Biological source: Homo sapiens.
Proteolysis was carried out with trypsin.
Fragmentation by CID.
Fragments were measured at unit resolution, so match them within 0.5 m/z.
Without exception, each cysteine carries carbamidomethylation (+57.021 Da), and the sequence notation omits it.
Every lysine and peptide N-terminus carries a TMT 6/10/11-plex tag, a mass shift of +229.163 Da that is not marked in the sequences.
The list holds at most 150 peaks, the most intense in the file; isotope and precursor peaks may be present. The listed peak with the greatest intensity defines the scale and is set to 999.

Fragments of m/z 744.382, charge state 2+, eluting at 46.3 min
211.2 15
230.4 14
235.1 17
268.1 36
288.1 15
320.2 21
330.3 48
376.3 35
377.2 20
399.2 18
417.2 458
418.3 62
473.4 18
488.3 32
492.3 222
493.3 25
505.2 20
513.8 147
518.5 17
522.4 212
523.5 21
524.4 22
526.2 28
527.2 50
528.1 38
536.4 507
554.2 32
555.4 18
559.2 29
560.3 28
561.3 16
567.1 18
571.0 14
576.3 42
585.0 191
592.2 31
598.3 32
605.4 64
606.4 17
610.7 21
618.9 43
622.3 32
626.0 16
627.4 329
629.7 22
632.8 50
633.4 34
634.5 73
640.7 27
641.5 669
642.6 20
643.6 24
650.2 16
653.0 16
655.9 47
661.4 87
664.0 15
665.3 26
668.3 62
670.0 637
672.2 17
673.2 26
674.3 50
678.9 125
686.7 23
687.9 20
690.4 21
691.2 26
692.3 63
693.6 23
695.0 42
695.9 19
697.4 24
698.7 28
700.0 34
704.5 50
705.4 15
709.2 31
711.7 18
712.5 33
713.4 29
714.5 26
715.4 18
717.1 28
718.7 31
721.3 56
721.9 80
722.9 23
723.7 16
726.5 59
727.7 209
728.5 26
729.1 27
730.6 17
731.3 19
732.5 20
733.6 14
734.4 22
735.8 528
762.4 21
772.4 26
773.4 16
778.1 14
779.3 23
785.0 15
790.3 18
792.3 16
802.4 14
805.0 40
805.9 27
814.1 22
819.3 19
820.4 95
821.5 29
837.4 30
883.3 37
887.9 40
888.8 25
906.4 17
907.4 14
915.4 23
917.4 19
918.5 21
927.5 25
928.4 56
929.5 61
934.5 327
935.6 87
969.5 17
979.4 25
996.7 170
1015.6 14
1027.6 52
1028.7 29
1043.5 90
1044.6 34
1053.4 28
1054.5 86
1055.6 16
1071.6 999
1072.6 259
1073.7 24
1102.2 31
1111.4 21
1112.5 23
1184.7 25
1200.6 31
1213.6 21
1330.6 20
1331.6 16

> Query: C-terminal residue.
Residue: methionine (M).

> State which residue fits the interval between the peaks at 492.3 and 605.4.
The gap comes to 113.1. The residue that fits is leucine or isoleucine (L/I), residue mass 113.1.

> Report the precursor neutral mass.
In daltons, 1486.749, from (m/z − 1.00728) × 2.

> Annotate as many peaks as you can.
320.2 = y(3), 417.2 = y(4), 554.2 = y(5), 668.3 = y(6), 883.3 = y(8), 492.3 = b(2), 605.4 = b(3), 820.4 = b(5), 934.5 = b(6), 1071.6 = b(7), 536.4 = b(7)^2, 585.0 = b(8)^2, 641.5 = b(9)^2, 670.0 = b(10)^2, 779.3 = y(7)-NH3, 979.4 = y(9)-NH3, 674.3 = b(4)-H2O, 1053.4 = b(7)-H2O, 1054.5 = b(7)-NH3, 1043.5 = a(7), 735.8 = precursor-H2O^2, 418.3 = y(4) 13C, 493.3 = b(2) 13C, 606.4 = b(3) 13C, 821.5 = b(5) 13C, 935.6 = b(6) 13C, 1055.6 = b(7)-NH3 13C, 1072.6 = b(7) 13C

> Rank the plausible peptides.
FDLSQNHPLGM (0.99)

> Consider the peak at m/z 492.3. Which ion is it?
It is b(2) at m/z 492.3: the first 2 residues (FD), charge 1+.

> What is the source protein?
Fatty acid synthase (FASN, P49327), residues 1772 to 1782.